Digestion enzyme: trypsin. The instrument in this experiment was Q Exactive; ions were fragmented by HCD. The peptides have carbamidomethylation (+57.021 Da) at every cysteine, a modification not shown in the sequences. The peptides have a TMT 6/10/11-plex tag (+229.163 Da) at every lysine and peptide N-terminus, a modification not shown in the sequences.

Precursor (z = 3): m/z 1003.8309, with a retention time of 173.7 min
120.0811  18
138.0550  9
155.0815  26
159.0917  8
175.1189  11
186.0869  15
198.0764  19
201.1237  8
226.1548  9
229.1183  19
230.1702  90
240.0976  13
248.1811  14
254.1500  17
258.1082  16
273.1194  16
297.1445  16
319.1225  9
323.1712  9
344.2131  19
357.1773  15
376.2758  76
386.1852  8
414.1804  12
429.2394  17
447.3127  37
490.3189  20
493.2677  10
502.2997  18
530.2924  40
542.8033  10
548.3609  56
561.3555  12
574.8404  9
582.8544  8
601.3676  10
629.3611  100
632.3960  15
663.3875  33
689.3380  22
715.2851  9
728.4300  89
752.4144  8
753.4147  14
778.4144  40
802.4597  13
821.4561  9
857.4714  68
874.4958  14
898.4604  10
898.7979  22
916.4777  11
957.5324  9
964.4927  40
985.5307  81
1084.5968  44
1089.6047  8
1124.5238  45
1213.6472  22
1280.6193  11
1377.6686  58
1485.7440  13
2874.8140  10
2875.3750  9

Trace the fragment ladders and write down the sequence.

The precursor at m/z 1003.8309, charge 3+, has a neutral mass of 3008.471 Da.

y series, C-terminal residue first, counted from water plus a proton (19.018):
y1 376.2758: +357.2580 = K(+229.16)
y2 447.3127: +71.0369 = A
y3 548.3609: +101.0482 = T
y4 663.3875: +115.0266 = D
y5 778.4144: +115.0269 = D
y6 964.4927: +186.0783 = W
y7 1124.5238: +160.0311 = C(+57.02)
y ion 1280.6193: +156.0955 = a gap consistent with R, or G + V
y ion 1377.6686: +97.0493 = P
MH+ - last y ion: 1631.81 = a gap, left open

b fragments, read from the N-terminus, starting with one proton (1.007):
b1 344.2131: +343.2058 = N with the terminal +229.16
b2 530.2924: +186.0793 = W
b3 629.3611: +99.0687 = V
b4 728.4300: +99.0689 = V
b5 857.4714: +129.0414 = E
b6 985.5307: +128.0593 = Q
b7 1084.5968: +99.0661 = V
b8 1213.6472: +129.0504 = E
b ion 1485.7440: +272.0968 = a gap, left open

The complement of y 1377.6686 lies 147.07 from b 1485.7440: F

These steps get as far as NWVVEQVE[gap 272.0968]FP[gap 156.0955]CWDDTAK, leaving the gaps open.

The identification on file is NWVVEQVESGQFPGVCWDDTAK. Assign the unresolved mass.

272.0968 = SGQ (calculated 272.112)
156.0955 = GV (calculated 156.090)
Peptide mass: 3008.474 Da (calculated).

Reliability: 0.99
Marked peaks:
immonium F: 120.0811
int. PG: 155.0815
immonium W: 159.0917
int. GQ: 186.0869
int. VE-CO: 201.1237
int. VE: 229.1183
whole tag: 230.1702
int. EQ-H2O: 240.0976
int. PGV: 254.1500
int. EQ: 258.1082
int. SGQ: 273.1194
b1: 344.2131
int. VEQ: 357.1773
y1: 376.2758
int. PGVC: 414.1804
y2: 447.3127
a2: 502.2997
b2: 530.2924
y3: 548.3609
a3: 601.3676
b3: 629.3611
y4: 663.3875
y10 2+: 689.3380
int. PGVCWD: 715.2851
b4: 728.4300
y5: 778.4144
b5: 857.4714
a6: 957.5324
y6: 964.4927
b6: 985.5307
b7: 1084.5968
y7: 1124.5238
b8: 1213.6472
y9: 1280.6193
y10: 1377.6686
b11: 1485.7440